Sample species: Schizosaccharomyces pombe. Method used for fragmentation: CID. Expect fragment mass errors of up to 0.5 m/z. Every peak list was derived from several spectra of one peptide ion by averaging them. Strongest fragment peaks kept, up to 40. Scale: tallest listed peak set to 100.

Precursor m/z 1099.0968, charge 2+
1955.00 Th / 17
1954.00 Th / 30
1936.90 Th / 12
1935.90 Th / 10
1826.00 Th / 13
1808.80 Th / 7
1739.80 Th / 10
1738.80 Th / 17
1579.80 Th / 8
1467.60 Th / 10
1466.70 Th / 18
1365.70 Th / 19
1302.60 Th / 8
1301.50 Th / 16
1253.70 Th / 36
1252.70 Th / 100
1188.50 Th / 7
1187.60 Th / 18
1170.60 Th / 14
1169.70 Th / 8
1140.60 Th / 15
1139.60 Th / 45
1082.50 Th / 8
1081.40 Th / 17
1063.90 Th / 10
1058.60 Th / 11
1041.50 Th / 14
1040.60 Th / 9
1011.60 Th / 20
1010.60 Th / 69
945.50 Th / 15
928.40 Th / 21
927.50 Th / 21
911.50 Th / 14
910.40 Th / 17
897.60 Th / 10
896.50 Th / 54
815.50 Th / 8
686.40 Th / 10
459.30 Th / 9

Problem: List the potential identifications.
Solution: FINNELTILENPINLSQPK - very high

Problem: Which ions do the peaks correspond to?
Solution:
459.30  y_4
686.40  y_6
815.50  b_7-NH3
896.50  y_8
897.60  y_8 isotope
927.50  b_8-H2O
928.40  b_8-NH3
945.50  b_8
1010.60  y_9
1011.60  y_9 isotope
1040.60  b_9-H2O
1041.50  b_9-NH3
1058.60  b_9
1139.60  y_10
1140.60  y_10 isotope
1169.70  b_10-H2O
1170.60  b_10-NH3
1187.60  b_10
1188.50  b_10 isotope
1252.70  y_11
1253.70  y_11 isotope
1365.70  y_12
1466.70  y_13
1467.60  y_13 isotope
1579.80  y_14
1738.80  b_15
1739.80  b_15 isotope
1808.80  b_16-NH3
1826.00  b_16
1935.90  b_17-H2O
1936.90  b_17-H2O isotope
1954.00  b_17
1955.00  b_17 isotope